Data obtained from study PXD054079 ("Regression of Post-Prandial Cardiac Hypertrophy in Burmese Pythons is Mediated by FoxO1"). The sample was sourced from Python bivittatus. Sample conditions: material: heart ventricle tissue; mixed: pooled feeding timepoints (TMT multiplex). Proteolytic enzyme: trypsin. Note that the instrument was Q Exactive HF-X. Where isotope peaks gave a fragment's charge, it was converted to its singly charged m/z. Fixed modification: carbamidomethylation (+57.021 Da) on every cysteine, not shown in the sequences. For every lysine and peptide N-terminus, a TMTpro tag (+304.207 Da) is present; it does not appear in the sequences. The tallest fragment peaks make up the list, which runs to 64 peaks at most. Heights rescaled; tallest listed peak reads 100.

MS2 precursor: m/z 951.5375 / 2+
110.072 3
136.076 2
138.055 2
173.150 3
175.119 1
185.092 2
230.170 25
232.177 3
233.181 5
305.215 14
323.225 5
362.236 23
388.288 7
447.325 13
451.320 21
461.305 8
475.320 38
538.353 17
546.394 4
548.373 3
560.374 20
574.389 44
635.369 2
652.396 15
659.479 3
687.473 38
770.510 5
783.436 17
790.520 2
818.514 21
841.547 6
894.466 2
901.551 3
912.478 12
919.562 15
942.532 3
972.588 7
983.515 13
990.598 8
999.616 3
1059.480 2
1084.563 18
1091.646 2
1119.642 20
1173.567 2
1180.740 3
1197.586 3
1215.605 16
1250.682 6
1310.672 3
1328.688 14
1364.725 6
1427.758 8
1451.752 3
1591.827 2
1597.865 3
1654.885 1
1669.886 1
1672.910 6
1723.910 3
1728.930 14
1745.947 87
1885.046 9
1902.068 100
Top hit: GIVLMTAEMNSK 0.99
Calculated mass: 1901.0611 Da
Error: -0.4 ppm
Matched intensity: 69%
Protein match: ATP synthase mitochondrial F1 complex assembly factor 1 (ATPAF1, A0A9F2R4A2)
Species: Python bivittatus
Observed mass: 1901.060 Da
Labelled peaks:
* 305.22 = intact tag
* 362.24 = b1
* 447.33 = a2
* 451.32 = y1
* 475.32 = b2
* 538.35 = y2
* 546.39 = a3
* 574.39 = b3
* 635.37 = y3-NH3
* 652.40 = y3
* 659.48 = a4
* 687.47 = b4
* 783.44 = y4
* 790.52 = a5
* 818.51 = b5
* 894.47 = y5-H2O
* 901.55 = b6-H2O
* 912.48 = y5
* 919.56 = b6
* 942.53 = precursor-H2O++
* 972.59 = b7-H2O
* 983.52 = y6
* 990.60 = b7
* 1084.56 = y7
* 1091.65 = a8
* 1119.64 = b8
* 1197.59 = y8-H2O
* 1215.61 = y8
* 1250.68 = b9
* 1310.67 = y9-H2O
* 1328.69 = y9
* 1364.73 = b10
* 1427.76 = y10
* 1451.75 = b11
* 1902.07 = precursor